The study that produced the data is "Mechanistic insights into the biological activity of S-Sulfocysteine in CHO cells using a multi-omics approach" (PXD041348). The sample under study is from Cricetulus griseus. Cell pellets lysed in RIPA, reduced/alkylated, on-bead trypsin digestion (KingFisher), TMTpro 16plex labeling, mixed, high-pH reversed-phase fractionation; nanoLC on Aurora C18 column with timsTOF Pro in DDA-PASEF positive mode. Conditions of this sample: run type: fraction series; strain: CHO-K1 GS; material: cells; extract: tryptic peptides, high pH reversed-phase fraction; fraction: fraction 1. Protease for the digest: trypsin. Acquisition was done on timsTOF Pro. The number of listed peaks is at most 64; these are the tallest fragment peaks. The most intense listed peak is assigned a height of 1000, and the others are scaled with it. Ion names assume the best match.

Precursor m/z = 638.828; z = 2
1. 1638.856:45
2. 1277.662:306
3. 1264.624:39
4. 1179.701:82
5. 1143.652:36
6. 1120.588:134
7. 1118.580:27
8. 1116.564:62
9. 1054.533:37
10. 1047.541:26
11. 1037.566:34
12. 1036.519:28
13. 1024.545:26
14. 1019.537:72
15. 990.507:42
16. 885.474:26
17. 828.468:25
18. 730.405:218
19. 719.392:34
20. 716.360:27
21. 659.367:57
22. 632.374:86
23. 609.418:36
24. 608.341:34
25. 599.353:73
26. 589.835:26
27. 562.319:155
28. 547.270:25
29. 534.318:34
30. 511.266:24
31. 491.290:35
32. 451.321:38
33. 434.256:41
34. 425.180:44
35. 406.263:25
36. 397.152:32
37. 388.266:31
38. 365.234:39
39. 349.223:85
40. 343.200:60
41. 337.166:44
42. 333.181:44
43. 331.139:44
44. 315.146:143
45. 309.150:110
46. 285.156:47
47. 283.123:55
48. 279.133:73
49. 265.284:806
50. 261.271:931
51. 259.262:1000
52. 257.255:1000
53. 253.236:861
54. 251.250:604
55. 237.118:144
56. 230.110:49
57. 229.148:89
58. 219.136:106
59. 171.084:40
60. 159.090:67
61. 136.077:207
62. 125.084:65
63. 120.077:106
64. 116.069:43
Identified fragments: 230.11 y2 +PN, 434.26 b1 +(tmtpro)-E, 562.32 b3 +GA, 659.37 b4 +P, 730.41 b5 +A, 1047.54 b8 +PGY, 406.26 a1, 534.32 a3, 136.08 immonium Y
Proposed peptides:
  (tmtpro)-EGAPAPGYPN	very weak, 30%